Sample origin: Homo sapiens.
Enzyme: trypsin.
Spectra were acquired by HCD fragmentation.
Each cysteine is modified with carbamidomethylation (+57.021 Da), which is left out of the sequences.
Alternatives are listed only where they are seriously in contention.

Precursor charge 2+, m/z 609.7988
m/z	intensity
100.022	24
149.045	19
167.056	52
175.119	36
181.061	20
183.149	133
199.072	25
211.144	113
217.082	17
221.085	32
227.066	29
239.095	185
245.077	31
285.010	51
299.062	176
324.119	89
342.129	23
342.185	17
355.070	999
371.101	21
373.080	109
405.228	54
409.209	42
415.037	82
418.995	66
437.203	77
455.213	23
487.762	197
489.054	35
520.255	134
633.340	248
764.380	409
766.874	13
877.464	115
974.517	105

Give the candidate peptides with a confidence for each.
EDPLMLDMVR
Reliability: 99%

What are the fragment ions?
175.119 = y1; 183.149 = internal PL-28; 211.144 = internal PL; 217.082 = a2; 227.066 = b2-18; 245.077 = b2; 324.119 = b3-18; 342.129 = b3; 342.185 = internal PLM; 405.228 = y3; 437.203 = b4-18; 455.213 = b4; 487.762 = y8^2+; 520.255 = y4; 633.340 = y5; 764.380 = y6; 877.464 = y7; 974.517 = y8

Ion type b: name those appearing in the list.
b2, b3 and b4.

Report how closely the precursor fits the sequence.
The theoretical m/z is 609.7965, which gives an error of +3.8 ppm.

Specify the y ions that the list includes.
y1, y3, y4, y5, y6, y7 and y8.

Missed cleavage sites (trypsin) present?
No, none.